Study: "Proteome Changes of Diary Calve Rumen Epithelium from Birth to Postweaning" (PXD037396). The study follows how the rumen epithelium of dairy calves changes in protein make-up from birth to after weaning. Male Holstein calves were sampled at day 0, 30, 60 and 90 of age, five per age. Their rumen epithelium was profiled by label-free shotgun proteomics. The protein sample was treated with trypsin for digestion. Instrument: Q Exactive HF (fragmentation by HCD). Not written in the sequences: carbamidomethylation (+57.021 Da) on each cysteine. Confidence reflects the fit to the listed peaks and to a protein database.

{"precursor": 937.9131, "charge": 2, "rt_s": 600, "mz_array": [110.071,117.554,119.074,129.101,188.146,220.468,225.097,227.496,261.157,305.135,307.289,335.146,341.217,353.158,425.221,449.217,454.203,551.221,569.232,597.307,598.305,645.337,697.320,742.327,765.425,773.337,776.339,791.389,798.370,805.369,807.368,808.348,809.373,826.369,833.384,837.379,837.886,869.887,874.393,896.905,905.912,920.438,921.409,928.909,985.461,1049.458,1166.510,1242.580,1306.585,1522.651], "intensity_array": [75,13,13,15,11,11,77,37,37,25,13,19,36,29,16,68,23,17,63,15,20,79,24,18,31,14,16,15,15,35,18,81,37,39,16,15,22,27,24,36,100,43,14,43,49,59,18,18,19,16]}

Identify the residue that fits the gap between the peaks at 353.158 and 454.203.
Delta = 101.045; match: threonine (T) (residue mass 101.048).

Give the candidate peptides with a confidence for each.
HSQTDKEPM[+15.9949]CPVGMNK
Certainty: 99%

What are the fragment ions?
110.071 (immonium H) | 129.101 (y1-H2O) | 225.097 (b2) | 261.157 (y2) | 335.146 (b3-H2O) | 353.158 (b3) | 449.217 (y4) | 454.203 (b4) | 551.221 (b5-H2O) | 569.232 (b5) | 645.337 (y6) | 697.320 (b6) | 742.327 (b13++) | 798.370 (a7) | 805.369 (y7) | 808.348 (b7-H2O) | 826.369 (b7) | 905.912 (precursor-CH4SO++) | 928.909 (precursor-H2O++) | 985.461 (y9-CH4SO) | 1049.458 (y9) | 1306.585 (y11) | 1522.651 (y13)

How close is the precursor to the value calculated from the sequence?
Error -0.2 ppm vs. calculated m/z 937.9133.

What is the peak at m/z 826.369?
m/z 826.369 is b7: the first 7 residues (HSQTDKE), charge 1+.

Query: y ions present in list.
y2, y4, y6, y7, y9, y11 and y13.